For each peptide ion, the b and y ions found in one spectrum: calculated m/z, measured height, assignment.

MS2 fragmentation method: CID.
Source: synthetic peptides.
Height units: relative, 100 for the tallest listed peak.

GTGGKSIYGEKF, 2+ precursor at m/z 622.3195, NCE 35
244.627: 4% "b6++"
273.119: 1% "b4+"
294.181: 21% "y2+"
378.700: 2% "y6++"
401.214: 7% "b5+"
422.216: 1% "y7++"
423.224: 4% "y3+"
475.733: 3% "b10++"
480.245: 21% "y4+"
486.263: 4% "y8++"
488.246: 7% "b6+"
514.774: 6% "y9++"
539.780: 16% "b11++"
543.285: 41% "y10++"
593.809: 16% "y11++"
601.330: 27% "b7+"
643.309: 23% "y5+"
756.393: 8% "y6+"
764.394: 29% "b8+"
821.415: 11% "b9+"
843.425: 38% "y7+"
950.458: 100% "b10+"
971.520: 3% "y8+"
1028.541: 3% "y9+"
1078.553: 7% "b11+"
1085.563: 8% "y10+"

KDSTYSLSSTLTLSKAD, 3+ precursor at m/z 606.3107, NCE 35
205.082: 4% "y2+"
317.674: 2% "y6++"
333.177: 9% "y3+"
420.209: 11% "y4+"
441.714: 2% "b8++"
468.256: 2% "y9++"
485.230: 1% "b9++"
511.772: 2% "y10++"
533.293: 9% "y5+"
535.754: 4% "b10++"
568.314: 5% "y11++"
592.296: 13% "b11++"
595.272: 6% "b5+"
634.341: 19% "y6+"
642.820: 7% "b12++"
682.304: 2% "b6+"
693.362: 5% "y13++"
699.362: 9% "b13++"
742.878: 18% "b14++"
743.885: 3% "y14++"
747.425: 3% "y7+"
787.401: 2% "y15++"
795.388: 4% "b7+"
806.925: 67% "b15++"
842.444: 100% "b16++"
844.915: 3% "y16++"
882.420: 2% "b8+"
969.452: 1% "b9+"
1070.500: 1% "b10+"

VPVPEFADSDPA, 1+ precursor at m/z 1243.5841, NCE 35
522.292: 2% "b5+"
669.361: 1% "b6+"
740.398: 2% "b7+"
855.425: 12% "b8+"
942.457: 2% "b9+"
948.395: 19% "y9+"
1057.484: 100% "b10+"
1144.516: 1% "y11+"

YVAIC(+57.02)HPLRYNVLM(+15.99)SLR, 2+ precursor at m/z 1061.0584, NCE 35
334.176: 19% "b3+"
375.235: 19% "y3+"
447.260: 12% "b4+"
506.268: 12% "y8++"
522.270: 12% "y4+"
607.291: 12% "b5+"
637.329: 6% "b10++"
640.861: 6% "y10++"
689.387: 6% "y11++"
694.351: 12% "b11++"
734.423: 12% "y6+"
744.350: 100% "b6+"
757.917: 50% "y12++"
800.427: 50% "b13++"
837.932: 19% "y13++"
848.466: 25% "y7+"
873.945: 44% "b14++"
894.474: 25% "y14++"
917.461: 31% "b15++"
929.993: 38% "y15++"
954.487: 25% "b8+"
974.003: 50% "b16++"
979.527: 31% "y16++"
1011.529: 94% "y8+"
1110.588: 38% "b9+"
1273.651: 12% "b10+"
1377.767: 25% "y11+"
1387.694: 19% "b11+"
1486.762: 62% "b12+"
1599.846: 69% "b13+"
1746.882: 31% "b14+"
1946.998: 75% "b16+"

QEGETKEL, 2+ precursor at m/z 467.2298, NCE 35
258.108: 13% "b2+"
261.145: 8% "y2+"
315.130: 2% "b3+"
338.679: 7% "y6++"
389.239: 42% "y3+"
401.682: 24% "b7++"
403.201: 9% "y7++"
444.173: 30% "b4+"
490.287: 100% "y4+"
545.220: 6% "b5+"
619.330: 6% "y5+"
673.315: 13% "b6+"
676.351: 50% "y6+"
802.358: 5% "b7+"
805.394: 2% "y7+"

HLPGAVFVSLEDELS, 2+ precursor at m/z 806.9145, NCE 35
251.150: 2% "b2+"
463.203: 2% "y4+"
476.262: 2% "b5+"
575.330: 18% "b6+"
592.246: 4% "y5+"
633.330: 3% "b12++"
697.851: 27% "b13++"
705.330: 25% "y6+"
722.398: 10% "b7+"
754.393: 100% "b14++"
792.362: 18% "y7+"
821.467: 41% "b8+"
891.431: 6% "y8+"
908.499: 7% "b9+"
1021.583: 10% "b10+"
1038.499: 12% "y9+"
1137.567: 2% "y10+"
1150.625: 9% "b11+"
1265.626: 3% "y12+"
1362.679: 2% "y13+"
1394.695: 10% "b13+"

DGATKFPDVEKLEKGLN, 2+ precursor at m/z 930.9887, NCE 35
345.140: 7% "b4+"
431.261: 6% "y4+"
473.235: 7% "b5+"
560.304: 4% "y5+"
620.304: 32% "b6+"
621.340: 12% "y11++"
651.340: 1% "b12++"
673.388: 4% "y6+"
694.875: 4% "y12++"
715.862: 8% "b13++"
717.357: 4% "b7+"
758.922: 7% "y13++"
779.909: 24% "b14++"
801.483: 13% "y7+"
808.420: 11% "b15++"
809.446: 10% "y14++"
832.384: 12% "b8+"
844.965: 2% "y15++"
864.962: 100% "b16++"
873.475: 71% "y16++"
1029.594: 13% "y9+"
1060.495: 6% "b10+"
1144.621: 3% "y10+"
1188.589: 5% "b11+"
1241.674: 48% "y11+"
1301.674: 4% "b12+"
1388.742: 17% "y12+"
1430.716: 7% "b13+"

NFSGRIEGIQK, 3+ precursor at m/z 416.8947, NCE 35
262.119: 11% "b2+"
402.704: 6% "b7++"
406.172: 47% "b4+"
445.277: 2% "y4+"
450.767: 9% "y8++"
494.283: 100% "y9++"
567.817: 9% "y10++"
574.320: 4% "y5+"

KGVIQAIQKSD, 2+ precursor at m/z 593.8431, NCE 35
221.077: 7% "y2+"
263.671: 1% "b5++"
285.192: 4% "b3+"
299.190: 2% "b6++"
331.179: 3% "y6++"
349.172: 21% "y3+"
355.732: 3% "b7++"
398.276: 19% "b4+"
419.761: 1% "b8++"
451.751: 2% "y8++"
477.230: 14% "y4+"
483.808: 9% "b9++"
526.335: 12% "b5+"
527.324: 100% "b10++"
529.796: 6% "y10++"
597.372: 4% "b6+"
661.352: 16% "y6+"
710.456: 58% "b7+"
789.410: 9% "y7+"
838.515: 90% "b8+"
902.494: 10% "y8+"
966.609: 26% "b9+"
1001.563: 3% "y9+"
1058.584: 24% "y10+"

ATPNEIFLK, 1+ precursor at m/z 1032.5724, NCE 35
407.265: 20% "y3+"
513.230: 4% "b5+"
520.349: 20% "y4+"
626.314: 8% "b6+"
649.392: 6% "y5+"
763.435: 2% "y6+"
773.383: 13% "b7+"
860.488: 100% "y7+"
886.467: 21% "b8+"
961.535: 4% "y8+"

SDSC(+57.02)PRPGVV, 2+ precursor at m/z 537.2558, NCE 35
203.066: 5% "b2+"
290.098: 3% "b3+"
371.229: 27% "y4+"
392.710: 11% "y7++"
429.182: 3% "b8++"
436.226: 27% "y8++"
450.129: 21% "b4+"
478.716: 64% "b9++"
493.740: 6% "y9++"
527.330: 12% "y5+"
624.383: 100% "y6+"
703.283: 32% "b6+"
784.413: 10% "y7+"
857.357: 2% "b8+"
871.445: 14% "y8+"
956.425: 6% "b9+"